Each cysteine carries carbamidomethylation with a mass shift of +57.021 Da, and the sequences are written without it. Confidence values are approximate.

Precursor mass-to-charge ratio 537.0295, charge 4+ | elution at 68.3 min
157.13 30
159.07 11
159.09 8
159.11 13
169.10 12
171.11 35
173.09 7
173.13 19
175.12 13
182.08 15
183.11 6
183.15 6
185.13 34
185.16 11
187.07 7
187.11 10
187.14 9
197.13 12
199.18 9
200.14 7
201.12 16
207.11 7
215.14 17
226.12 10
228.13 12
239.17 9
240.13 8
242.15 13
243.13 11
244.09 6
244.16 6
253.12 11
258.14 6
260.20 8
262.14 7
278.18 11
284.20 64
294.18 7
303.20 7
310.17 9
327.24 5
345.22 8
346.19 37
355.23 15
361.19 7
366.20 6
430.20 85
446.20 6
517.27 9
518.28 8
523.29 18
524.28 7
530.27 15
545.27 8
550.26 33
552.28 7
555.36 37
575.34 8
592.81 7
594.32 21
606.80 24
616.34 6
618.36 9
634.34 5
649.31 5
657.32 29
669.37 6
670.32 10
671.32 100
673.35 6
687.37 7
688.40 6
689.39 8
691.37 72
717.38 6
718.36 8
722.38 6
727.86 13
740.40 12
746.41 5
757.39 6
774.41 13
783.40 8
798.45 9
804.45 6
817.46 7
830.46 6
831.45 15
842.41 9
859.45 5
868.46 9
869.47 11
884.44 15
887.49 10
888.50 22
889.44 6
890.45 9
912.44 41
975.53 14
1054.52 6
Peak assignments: 303.20: y3+ +GVK | 523.29: y5+ +GY | 594.32: y6+ +A | 691.37: y7+ +P | 346.19: y7++ | 804.45: y8+ +I | 159.07: b2+ +TG | 430.20: b4+ +RN[Deamidated] | 262.14: b7+++ +PRT | 550.26: b10++ +GEE | 606.80: b11++ +I | 671.32: b12++ +Q[Deamidated] | 727.86: b13++ +I | 226.12: internal-PAG | 446.20: internal-PAGYG | 545.27: internal-PAGYGV
Peptide call: TGRN[Deamidated]PRTGEEIQ[Deamidated]IPAGYGVK
Estimated confidence: 0.98
Modifications: deamidation on N4 and deamidation on Q12
Molecular formula: C92H149N27O32
Calculated mass: 2144.0862 Da
Mass error: +1.3 ppm
Intensity explained: 32%
Bonds covered: 10 of 19
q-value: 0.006
Order not shown by the fragments: T1-G2, R3-N4, P5-T7, G8-E10, G16-Y17, G18-K20

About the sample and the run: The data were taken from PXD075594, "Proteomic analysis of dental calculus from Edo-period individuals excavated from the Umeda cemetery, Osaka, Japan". Sample details: organism: Homo sapiens; material: dental calculus (archaeological). The proteins had been digested by trypsin. Peptides were fragmented with HCD and the spectra were recorded on Q Exactive Plus.